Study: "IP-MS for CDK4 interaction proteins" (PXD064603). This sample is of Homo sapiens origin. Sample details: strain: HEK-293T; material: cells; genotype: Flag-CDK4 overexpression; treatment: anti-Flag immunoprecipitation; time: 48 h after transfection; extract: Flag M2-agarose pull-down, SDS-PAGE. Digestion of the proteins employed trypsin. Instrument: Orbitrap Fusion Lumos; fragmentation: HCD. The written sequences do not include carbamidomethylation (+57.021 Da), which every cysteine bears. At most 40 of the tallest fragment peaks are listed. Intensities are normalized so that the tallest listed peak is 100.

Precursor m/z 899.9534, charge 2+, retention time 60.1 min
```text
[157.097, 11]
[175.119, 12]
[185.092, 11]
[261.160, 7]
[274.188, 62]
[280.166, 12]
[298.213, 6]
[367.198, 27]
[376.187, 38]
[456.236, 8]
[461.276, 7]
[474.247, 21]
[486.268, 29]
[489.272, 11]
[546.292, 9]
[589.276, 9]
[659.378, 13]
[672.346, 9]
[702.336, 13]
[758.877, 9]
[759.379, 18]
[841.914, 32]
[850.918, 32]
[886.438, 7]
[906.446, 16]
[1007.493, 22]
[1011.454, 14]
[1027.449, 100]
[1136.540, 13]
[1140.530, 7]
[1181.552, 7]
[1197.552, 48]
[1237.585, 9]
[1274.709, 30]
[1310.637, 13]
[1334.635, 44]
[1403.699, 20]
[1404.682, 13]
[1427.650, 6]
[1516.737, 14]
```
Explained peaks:
1027.449,y8+
1197.552,y10+
376.187,b3+
474.247,y3+
1310.637,y11+
659.378,b6+
175.119,y1+
489.272,b4+
589.276,y4+
456.236,y3-H2O+
461.276,a4+
261.160,b2+
1140.530,y9+
Candidate sequences:
1. IFDLIGLPPEDDW(ox)PR (tentative)
2. IFDLIGLPPEDDWP(ox)R (doubtful)
These differ only in where the modification sits.